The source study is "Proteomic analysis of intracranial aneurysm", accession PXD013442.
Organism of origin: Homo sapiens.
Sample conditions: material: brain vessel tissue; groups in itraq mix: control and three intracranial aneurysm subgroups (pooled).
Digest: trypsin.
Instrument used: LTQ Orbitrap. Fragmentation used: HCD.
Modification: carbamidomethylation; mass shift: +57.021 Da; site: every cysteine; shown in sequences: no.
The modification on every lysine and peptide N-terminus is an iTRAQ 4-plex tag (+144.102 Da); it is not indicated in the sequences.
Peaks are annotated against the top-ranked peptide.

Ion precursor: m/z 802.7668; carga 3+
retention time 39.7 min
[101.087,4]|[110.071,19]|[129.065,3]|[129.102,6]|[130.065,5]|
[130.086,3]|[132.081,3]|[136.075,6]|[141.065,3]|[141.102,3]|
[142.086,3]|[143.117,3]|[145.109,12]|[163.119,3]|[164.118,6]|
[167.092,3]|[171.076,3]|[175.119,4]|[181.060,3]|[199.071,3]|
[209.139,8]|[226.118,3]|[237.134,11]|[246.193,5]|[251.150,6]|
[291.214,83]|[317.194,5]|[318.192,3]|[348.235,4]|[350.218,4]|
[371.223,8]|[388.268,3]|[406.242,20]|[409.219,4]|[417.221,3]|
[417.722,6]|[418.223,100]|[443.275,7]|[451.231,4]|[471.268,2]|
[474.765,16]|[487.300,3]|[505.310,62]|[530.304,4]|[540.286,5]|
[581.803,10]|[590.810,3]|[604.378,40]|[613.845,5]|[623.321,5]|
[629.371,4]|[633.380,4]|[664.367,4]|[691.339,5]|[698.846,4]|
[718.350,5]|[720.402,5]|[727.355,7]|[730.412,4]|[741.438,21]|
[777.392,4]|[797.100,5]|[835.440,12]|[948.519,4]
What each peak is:
110.071  immonium H
145.109  intact tag
209.139  HV-CO internal
237.134  HV internal
251.150  IH internal
291.214  y1
317.194  b3^2
350.218  VIH internal
371.223  y5^2
406.242  y2
409.219  b5-H2O^2
418.223  b5^2
451.231  HVVD internal
474.765  b6^2
487.300  y3-H2O
505.310  y3
540.286  b7^2
581.803  b8-H2O^2
590.810  b8^2
604.378  y4
613.845  y10^2
633.380  b3
664.367  y11^2
698.846  b10^2
718.350  b11-H2O^2
727.355  b11^2
741.438  y5
797.100  precursor-NH3^3
835.440  b5
948.519  b6
Putative peptide: SKESDIMTTN[+0.9840]GVIHVVDK (0.95)
Modified residues: deamidation on N10; Precursor mass error: -2.1 ppm; Intensity explained: 79%; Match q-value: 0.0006; Taxon: Homo sapiens; Precursor neutral mass: 2405.279 Da